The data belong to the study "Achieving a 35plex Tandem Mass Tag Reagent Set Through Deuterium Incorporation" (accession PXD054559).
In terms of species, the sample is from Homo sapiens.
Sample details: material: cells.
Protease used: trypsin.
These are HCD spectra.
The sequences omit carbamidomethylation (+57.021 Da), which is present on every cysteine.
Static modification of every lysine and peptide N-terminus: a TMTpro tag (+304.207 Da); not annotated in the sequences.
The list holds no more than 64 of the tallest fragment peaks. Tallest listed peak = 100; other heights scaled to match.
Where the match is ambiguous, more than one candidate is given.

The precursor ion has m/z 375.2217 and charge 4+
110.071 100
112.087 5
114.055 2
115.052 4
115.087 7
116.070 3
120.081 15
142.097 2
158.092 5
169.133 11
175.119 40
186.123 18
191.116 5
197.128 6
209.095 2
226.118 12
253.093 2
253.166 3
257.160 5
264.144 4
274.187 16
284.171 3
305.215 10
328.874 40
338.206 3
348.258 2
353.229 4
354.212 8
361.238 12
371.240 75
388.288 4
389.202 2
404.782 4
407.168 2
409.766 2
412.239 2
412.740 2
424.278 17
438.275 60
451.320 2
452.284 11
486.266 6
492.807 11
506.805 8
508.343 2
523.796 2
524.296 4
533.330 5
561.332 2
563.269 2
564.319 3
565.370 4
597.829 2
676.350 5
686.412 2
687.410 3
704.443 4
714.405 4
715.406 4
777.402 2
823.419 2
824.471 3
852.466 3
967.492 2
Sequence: FLRPGHDPVR (very high)
Modified residues: only the fixed ones; Formula: C62[13C]7H109N19[15N]2O16; Monoisotopic mass: 1496.8537 Da; Mass error: +2.7 ppm; Matched intensity: 72%; Backbone bonds with an ion: 9 of 9; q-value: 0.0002
Explained peaks: {"imm H": 110.071, "imm R-NH3": 112.087, "imm F": 120.081, "y1-NH3": 158.092, "int(PV-CO)": 169.133, "y1": 175.119, "y3^2": 186.123, "int(PV)": 197.128, "int(HD)": 253.093, "y2-NH3": 257.160, "y2": 274.187, "intact tag": 305.215, "b6^3": 338.206, "y3-H2O": 353.229, "y3-NH3": 354.212, "b3^2": 361.238, "y3": 371.240, "y7^2": 389.202, "int(PGHD)": 407.168, "b4^2": 409.766, "b5^2": 438.275, "b1": 452.284, "y4": 486.266, "b6^2": 506.805, "y9^2": 523.796, "b7^2": 564.319, "b2": 565.370, "b3-NH3": 704.443, "y7": 777.402}